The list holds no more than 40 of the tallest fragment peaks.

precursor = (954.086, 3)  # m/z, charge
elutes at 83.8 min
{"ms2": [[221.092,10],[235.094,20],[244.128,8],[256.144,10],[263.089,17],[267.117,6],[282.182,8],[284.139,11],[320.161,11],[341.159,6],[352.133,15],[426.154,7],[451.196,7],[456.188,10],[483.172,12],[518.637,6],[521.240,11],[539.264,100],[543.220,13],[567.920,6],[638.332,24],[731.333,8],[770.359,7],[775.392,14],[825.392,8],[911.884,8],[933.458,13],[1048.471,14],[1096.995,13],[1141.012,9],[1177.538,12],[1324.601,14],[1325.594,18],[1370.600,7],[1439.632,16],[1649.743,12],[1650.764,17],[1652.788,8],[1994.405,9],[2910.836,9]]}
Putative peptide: MMYGVSPWGDSPIDFEDSAHVPC(+57.02)PR(+10.01)
Confidence in the match: firm
Other candidates: n/a
Modified residues: carbamidomethylation on C23 and a heavy SILAC label on R25; Chemical formula: C119[13C]6H180N28[15N]4O39S3; Cleavages seen: 13 of 24; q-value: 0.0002; From protein: Acetyl-CoA carboxylase 1 (ACACA, Q13085); Organism: Homo sapiens; Neutral mass: 2859.236 Da; Stretches of unproven order: V5-S11, P12-I13, S18-A19, P22-C23, P24-R25
What each peak is:
539.264	y(4)
638.332	y(5)
235.094	a(2)
1325.594	y(11) isotope
263.089	b(2)
1439.632	y(12)
352.133	MYG internal
1324.601	y(11)
1048.471	y(9)
775.392	y(6)
933.458	y(8)
543.220	PWGDS internal
483.172	b(4)
1649.743	y(14)
1177.538	y(10)
284.139	PW internal
320.161	YGV internal
456.188	PWGD internal
256.144	PW-CO internal
221.092	YG internal
825.392	y(14)++
244.128	GVS internal
282.182	y(2)
426.154	b(3)
341.159	PWG internal

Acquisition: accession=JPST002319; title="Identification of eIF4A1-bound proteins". The sample analysed here came from Homo sapiens. Sample conditions: strain: HEK293; material: cells; extract: streptavidin pulldown; silac mix: light naive cells vs heavy SBP-tagged eIF4A1-expressing cells. Peptides were produced with trypsin as the protease. Spectrometer: Q Exactive.